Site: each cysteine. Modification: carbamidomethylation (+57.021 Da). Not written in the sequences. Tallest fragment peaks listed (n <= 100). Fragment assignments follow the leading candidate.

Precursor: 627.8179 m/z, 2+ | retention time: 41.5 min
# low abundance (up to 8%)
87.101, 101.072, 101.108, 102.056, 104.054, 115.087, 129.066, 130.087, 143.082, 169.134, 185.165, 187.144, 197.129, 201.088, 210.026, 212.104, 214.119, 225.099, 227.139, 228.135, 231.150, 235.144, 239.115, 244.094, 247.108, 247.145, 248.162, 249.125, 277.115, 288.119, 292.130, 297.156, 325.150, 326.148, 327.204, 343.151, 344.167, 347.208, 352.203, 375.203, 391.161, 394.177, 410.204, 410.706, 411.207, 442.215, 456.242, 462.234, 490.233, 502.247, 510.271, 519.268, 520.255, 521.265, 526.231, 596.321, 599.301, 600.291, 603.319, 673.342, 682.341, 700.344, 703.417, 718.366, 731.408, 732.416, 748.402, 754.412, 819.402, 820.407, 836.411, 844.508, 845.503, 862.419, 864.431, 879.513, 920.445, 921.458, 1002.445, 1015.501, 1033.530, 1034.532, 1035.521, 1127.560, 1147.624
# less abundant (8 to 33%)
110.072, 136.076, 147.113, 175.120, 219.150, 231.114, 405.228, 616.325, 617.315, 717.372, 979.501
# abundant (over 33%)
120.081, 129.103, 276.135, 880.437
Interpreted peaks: [(175.12, "y1"), (405.23, "y3"), (519.27, "y4"), (616.33, "y5"), (717.37, "y6"), (880.44, "y7"), (979.50, "y8"), (129.07, "b2"), (276.14, "b3"), (375.20, "b4"), (502.25, "y4-NH3"), (700.34, "y6-NH3"), (862.42, "y7-H2O"), (520.26, "b5-H2O"), (101.07, "a2"), (347.21, "a4"), (212.10, "int. PN"), (219.15, "int. FV-CO"), (247.15, "int. FV"), (442.22, "int. PNMV"), (104.05, "imm(M)"), (120.08, "imm(F)"), (136.08, "imm(Y)")]
Proposed sequence: GAFVYTPNMVR
Assignment confidence: 0.99
Could also be: none in contention
Modifications: none
Formula: C57H87N15O15S
Error: -1.1 ppm
Explained intensity: 54%
Protein match: NADH-cytochrome b5 reductase (FUG_LOCUS245042, A0A2H3FXS3)
Protein positions: 168-178
Organism: Gibberella zeae
Measured neutral mass: 1253.621 Da
Order not shown by the fragments: G1-A2, M9-V10
Another precursor seems to contribute: KFEGGVIIITHSAEFTK, charge 3, m/z 626.34; its peaks: y1 147.11, y2 248.16, b4 462.23, y6 682.34, b7 731.41, y7 819.40, y8 920.45, y9 1033.53

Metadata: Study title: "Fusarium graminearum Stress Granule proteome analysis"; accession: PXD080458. Sample source (organism): Fusarium graminearum. The sample: extract: stress granule-enriched fraction. Proteolysis: trypsin. Acquisition was done on Q Exactive.